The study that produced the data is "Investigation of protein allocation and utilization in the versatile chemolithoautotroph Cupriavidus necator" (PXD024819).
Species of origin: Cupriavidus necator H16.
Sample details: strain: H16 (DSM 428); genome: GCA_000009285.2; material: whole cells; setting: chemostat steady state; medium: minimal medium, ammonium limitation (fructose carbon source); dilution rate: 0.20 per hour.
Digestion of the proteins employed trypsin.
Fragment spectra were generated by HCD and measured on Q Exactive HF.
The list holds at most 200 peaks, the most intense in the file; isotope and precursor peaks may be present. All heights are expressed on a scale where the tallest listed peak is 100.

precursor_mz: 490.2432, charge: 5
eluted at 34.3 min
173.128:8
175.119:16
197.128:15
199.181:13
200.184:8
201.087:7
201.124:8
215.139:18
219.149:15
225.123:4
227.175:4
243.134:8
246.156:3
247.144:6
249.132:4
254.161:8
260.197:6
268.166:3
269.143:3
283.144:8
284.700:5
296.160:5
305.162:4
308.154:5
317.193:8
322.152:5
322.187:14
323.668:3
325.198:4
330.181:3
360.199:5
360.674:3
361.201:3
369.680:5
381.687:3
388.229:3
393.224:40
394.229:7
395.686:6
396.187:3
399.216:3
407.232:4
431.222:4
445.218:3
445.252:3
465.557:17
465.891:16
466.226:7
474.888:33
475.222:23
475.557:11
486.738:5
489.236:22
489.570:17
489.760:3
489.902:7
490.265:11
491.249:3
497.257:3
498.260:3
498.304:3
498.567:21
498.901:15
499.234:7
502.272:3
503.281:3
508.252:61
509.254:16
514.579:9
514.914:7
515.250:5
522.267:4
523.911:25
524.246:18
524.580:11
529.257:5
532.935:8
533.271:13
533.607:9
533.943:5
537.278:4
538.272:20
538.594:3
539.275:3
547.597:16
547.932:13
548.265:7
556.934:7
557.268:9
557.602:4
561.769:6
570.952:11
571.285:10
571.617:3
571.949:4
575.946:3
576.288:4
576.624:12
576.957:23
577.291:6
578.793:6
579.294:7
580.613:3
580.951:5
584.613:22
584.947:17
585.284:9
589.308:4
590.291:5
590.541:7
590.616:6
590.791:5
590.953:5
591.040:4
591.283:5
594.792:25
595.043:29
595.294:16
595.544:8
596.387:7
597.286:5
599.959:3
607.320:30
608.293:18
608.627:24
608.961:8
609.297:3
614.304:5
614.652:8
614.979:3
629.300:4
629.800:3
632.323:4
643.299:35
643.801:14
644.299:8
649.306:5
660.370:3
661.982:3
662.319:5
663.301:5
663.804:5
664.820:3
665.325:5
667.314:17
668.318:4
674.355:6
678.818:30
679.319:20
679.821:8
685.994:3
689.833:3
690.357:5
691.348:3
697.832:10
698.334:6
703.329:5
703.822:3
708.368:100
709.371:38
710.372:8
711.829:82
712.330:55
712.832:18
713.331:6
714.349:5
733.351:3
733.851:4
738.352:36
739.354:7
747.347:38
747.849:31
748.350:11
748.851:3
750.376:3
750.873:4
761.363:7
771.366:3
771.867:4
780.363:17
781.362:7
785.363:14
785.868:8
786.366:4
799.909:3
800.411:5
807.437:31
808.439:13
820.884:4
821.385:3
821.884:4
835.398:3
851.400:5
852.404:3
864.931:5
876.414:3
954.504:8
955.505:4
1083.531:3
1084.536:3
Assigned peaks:
708.368 y6+
508.252 y4+
393.224 y3+
709.371 y6+ iso1
747.347 b13++
747.849 b13++ iso1
807.437 y7+
607.320 y5+
678.818 b12++
498.567 b13+++
679.319 b12++ iso1
509.254 y4+ iso1
175.119 y1+
498.901 b13+++ iso1
322.187 y2+
533.271 y13+++ iso1
808.439 y7+ iso1
748.350 b13++ iso2
533.607 y13+++ iso2
532.935 y13+++
679.821 b12++ iso2
954.504 y8+
710.372 y6+ iso2
394.229 y3+ iso1
499.234 b13+++ iso2
533.943 y13+++ iso3
690.357 y6-H2O+
580.951 b15+++ iso1
597.286 b11++
590.291 y5-NH3+
851.400 b8+
305.162 y2-NH3+
820.884 b14++
955.505 y8+ iso1
589.308 y5-H2O+
537.278 y9-H2O++
821.884 b14++ iso2
325.198 b3+
821.385 b14++ iso1
748.851 b13++ iso3
580.613 b15+++
852.404 b8+ iso1
Assignment: APRPGEQDGREYHFVTVDAFR
Chance of being right: 0.99
Formula: C108H159N33O33 | Calculated monoisotopic mass: 2446.1778 Da | Precursor mass error: +0.7 ppm | Share of listed intensity explained: 32% | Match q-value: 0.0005 | From protein: Guanylate kinase (gmk, Q0KD23) | Neutral mass: 2446.180 Da
Probably mixed in: VNRLLIEEGADIK (3+, m/z 490.62): y2+ 260.197, y5+ 503.281, b5+ 596.387, y6+ 632.323, y7+ 761.363